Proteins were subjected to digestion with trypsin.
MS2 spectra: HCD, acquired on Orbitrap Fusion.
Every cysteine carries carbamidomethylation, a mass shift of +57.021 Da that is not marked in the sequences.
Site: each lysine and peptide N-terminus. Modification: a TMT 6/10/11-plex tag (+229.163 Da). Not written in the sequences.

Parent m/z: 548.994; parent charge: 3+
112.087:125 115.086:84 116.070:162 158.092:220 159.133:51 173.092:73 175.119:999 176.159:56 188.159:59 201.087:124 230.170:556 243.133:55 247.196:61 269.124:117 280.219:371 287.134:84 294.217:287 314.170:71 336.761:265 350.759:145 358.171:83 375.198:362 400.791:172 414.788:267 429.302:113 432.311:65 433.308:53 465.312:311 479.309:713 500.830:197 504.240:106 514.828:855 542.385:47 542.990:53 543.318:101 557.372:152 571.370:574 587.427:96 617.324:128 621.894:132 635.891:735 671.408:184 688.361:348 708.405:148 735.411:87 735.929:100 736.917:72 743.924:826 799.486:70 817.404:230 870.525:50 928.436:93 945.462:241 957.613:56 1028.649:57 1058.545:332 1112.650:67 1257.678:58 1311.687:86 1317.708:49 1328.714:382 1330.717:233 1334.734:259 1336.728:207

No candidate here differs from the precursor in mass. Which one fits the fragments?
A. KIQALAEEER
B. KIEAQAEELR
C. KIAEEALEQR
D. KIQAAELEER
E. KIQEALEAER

E

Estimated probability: 99%
Peaks accounted for:
y1 175.12
b5++ 514.83
b7++ 635.89
b4++ 479.31
b6++ 571.37
tag ion 230.17
y3 375.20
y6 688.36
y9 1058.55
b1++ 294.22
b3++ 414.79
y8 945.46
y7 817.40
y1-NH3 158.09
b8++ 671.41
b2++ 350.76
y5 617.32
R-NH3 immonium 112.09
int EA 201.09
y4 504.24
p-NH3+++ 543.32
b9++ 735.93
b1 587.43
y8-NH3 928.44
y2-NH3 287.13
y3-NH3 358.17
int EA-CO 173.09
int EAL 314.17
b5 1028.65
b4 957.61
int LE 243.13
p-H2O+++ 542.99